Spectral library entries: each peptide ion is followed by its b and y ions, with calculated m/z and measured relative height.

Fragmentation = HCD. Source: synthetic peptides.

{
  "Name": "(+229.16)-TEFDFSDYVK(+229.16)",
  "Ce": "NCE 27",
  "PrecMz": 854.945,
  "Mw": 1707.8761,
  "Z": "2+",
  "mz": [331.218,376.276,460.260,475.344,607.329,638.407,722.356,753.434,840.466,869.424,956.456,987.535,1071.483,1102.562,1234.547,1249.630,1333.615,1378.673],
  "y": [210,620,360,170,170,1000,980,110,220,160,90,760,960,160,200,240,290,170],
  "assignment": ["b1+","y1+","b2+","y2+","b3+","y3+","b4+","y4+","y5+","b5+","b6+","y6+","b7+","y7+","b8+","y8+","b9+","y9+"]
}

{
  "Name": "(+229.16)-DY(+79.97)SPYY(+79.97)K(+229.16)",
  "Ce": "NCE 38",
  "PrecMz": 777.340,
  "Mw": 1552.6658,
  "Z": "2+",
  "mz": [345.197,376.276,440.214,483.730,588.227,619.305,675.259,772.312,782.369,879.422,935.375,966.453,1178.405,1209.483],
  "y": [1000,820,90,20,530,380,650,40,90,720,240,210,110,130],
  "assignment": ["b1+","y1+","y4++","y5++","b2+","y2+","b3+","b4+","y3+","y4+","b5+","y5+","b6+","y6+"]
}

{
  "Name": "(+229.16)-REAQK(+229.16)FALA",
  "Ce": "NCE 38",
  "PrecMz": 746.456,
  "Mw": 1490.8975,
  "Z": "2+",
  "mz": [203.139,386.271,515.314,536.337,586.351,609.872,645.390,701.932,714.410,778.502,906.561,977.598,1106.641],
  "y": [50,220,90,220,50,490,1000,480,100,60,40,80,120],
  "assignment": ["y2+","b1+","b2+","b5++","b3+","b6++","b7++","b8++","b4+","y5+","y6+","y7+","y8+"]
}

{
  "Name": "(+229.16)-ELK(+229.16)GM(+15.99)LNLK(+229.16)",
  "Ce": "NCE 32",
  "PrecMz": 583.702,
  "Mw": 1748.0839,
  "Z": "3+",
  "mz": [359.213,376.276,415.281,443.792,472.297,489.360,517.309,573.852,603.403,630.873,639.404,687.415,695.946,716.487,829.555,863.522,920.544],
  "y": [815,1000,759,407,370,574,685,370,852,500,204,278,426,426,56,19,93],
  "assignment": ["b1+","y1+","b3++","b4++","b2+","y2+","b5++","b6++","y3+","b7++","y7++","b8++","y8++","y4+","b3+","y5+","y6+"]
}

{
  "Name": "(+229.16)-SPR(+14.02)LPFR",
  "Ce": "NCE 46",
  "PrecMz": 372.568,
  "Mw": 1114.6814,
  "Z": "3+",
  "mz": [175.119,210.124,292.690,317.202,322.187,400.250,419.240,532.324,584.372],
  "y": [800,500,310,1000,200,40,440,130,10],
  "assignment": ["y1+","y3++","b3++","b1+","y2+","y6++","y3+","y4+","b3+"]
}

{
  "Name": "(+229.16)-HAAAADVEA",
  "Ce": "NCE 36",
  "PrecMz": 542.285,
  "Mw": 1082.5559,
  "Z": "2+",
  "mz": [219.098,290.674,326.192,367.229,383.706,433.240,438.266,509.303,580.340,651.378,766.405,865.473],
  "y": [20,230,90,60,1000,20,70,110,100,70,550,60],
  "assignment": ["y2+","b4++","b5++","b1+","b6++","b7++","b2+","b3+","b4+","b5+","b6+","b7+"]
}

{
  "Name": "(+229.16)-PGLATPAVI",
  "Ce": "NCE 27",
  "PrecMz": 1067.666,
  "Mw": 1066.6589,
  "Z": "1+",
  "mz": [384.244,399.260,497.328,500.308,568.366,669.413,837.503,936.572],
  "y": [40,20,180,20,330,1000,150,420],
  "assignment": ["b2+","y4+","b3+","y5+","b4+","b5+","b7+","b8+"]
}

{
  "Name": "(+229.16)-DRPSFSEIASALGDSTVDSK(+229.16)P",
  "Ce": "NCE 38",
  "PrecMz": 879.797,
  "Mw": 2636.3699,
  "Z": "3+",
  "mz": [116.071,251.153,343.195,345.197,416.729,460.245,473.328,501.298,524.767,560.361,581.309,616.827,659.856,660.343,675.387,685.383,695.862,752.404,774.456,780.915,832.451,838.428,875.504,881.944,919.484,932.468,962.536,982.002,1020.520,1039.516,1048.526,1077.562,1134.584,1161.610,1232.647,1247.668,1318.705,1319.679,1390.716,1405.737,1476.774,1503.800,1675.849],
  "y": [50,10,30,100,10,50,230,80,810,650,540,760,50,1000,500,20,560,170,200,110,20,340,120,60,20,20,170,10,100,40,200,70,220,60,80,60,30,80,110,20,30,30,20],
  "assignment": ["y1+","b2++","b4++","b1+","b5++","b6++","y2+","b2+","b7++","y3+","b8++","b9++","y11++","b10++","y4+","b4+","b11++","b12++","y5+","b13++","b5+","b14++","y6+","b15++","b6+","b16++","y7+","b17++","y18++","b18++","b7+","y8+","y9+","b8+","b9+","y10+","y11+","b10+","b11+","y12+","y13+","b12+","b14+"]
}